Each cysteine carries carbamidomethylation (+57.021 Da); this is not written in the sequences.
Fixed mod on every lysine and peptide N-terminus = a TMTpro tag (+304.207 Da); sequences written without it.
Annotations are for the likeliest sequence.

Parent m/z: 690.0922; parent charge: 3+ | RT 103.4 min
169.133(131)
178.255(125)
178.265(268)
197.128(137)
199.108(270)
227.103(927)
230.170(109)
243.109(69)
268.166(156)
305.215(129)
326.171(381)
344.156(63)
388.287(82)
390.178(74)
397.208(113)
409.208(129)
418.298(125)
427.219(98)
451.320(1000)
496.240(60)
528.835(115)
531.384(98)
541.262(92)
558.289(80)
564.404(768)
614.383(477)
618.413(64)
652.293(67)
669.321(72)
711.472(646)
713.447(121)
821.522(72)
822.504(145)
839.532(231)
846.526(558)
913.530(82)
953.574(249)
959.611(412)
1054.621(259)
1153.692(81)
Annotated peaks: 451.320 -> y_1 +K; 614.383 -> y_2 +Y; 713.447 -> y_3 +V; 913.530 -> y_5 +AE; 418.298 -> b_1 +I; 531.384 -> b_2 +I; 618.413 -> b_3 +S; 846.526 -> b_5 +LD; 959.611 -> b_6 +L; 268.166 -> internal-PVA; 326.171 -> internal-DLP; 397.208 -> internal-PVAE; 305.215 -> cleaved tag
Peptide matches:
1. IISLDLPVAEVYK - 99%
PTMs: only the fixed ones
Intensity explained: 41%
Bonds covered: 9 of 12
From protein: E3 ubiquitin-protein ligase UBR4 (Ubr4, A2AN08)
Protein positions: 4411-4423
Taxon: Mus musculus
Order not shown by the fragments: L4-D5, P7-V8, A9-E10

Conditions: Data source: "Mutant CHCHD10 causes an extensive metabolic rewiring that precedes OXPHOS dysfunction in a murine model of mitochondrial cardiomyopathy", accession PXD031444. The sample originates from Mus musculus. Recorded for this sample: material: heart. The protein sample was treated with trypsin for digestion. The instrument in this experiment was Orbitrap Fusion Lumos; ions were fragmented by HCD.